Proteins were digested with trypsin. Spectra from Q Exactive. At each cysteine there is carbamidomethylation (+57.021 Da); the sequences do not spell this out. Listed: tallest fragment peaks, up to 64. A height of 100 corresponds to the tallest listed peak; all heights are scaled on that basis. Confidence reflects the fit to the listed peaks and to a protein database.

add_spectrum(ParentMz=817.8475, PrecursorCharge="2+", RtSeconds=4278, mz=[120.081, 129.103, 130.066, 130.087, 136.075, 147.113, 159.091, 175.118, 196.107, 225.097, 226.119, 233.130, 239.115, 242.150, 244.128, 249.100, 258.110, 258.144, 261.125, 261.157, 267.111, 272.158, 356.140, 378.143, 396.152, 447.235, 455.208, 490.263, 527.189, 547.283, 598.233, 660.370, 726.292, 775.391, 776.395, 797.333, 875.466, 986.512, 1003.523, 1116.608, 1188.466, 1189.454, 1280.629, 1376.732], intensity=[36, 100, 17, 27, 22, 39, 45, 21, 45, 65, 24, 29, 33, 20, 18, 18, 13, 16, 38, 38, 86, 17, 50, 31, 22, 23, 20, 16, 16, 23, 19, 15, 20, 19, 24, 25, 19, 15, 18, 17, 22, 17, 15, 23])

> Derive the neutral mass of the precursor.
1633.680 Da, where the mass equals 2 times (m/z − 1.00728).

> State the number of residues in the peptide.
13 residues long.

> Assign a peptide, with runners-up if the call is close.
HEEMAQAFEDWNK (confidence 99%)

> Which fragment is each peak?
120.081 (Imm-F), 129.103 (y1-18), 130.087 (y1-17), 147.113 (y1), 159.091 (Imm-W), 239.115 (a2), 244.128 (y2-17), 249.100 (b2-18), 261.157 (y2), 267.111 (b2), 378.143 (b3-18), 396.152 (b3), 447.235 (y3), 455.208 (y7^2), 527.189 (b4), 598.233 (b5), 726.292 (b6), 797.333 (b7), 1188.466 (b10)

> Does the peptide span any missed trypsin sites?
There are none.

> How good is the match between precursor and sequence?
The theoretical value, m/z 817.8488, yields a relative error of -1.6 ppm.

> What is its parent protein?
6-phosphogluconate dehydrogenase, decarboxylating (Pgd, P85968), residues 213 to 225 (shared; other genes: 1).

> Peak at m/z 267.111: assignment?
The annotation at m/z 267.111 is b2, which stands for the first 2 residues (HE), charge 1+.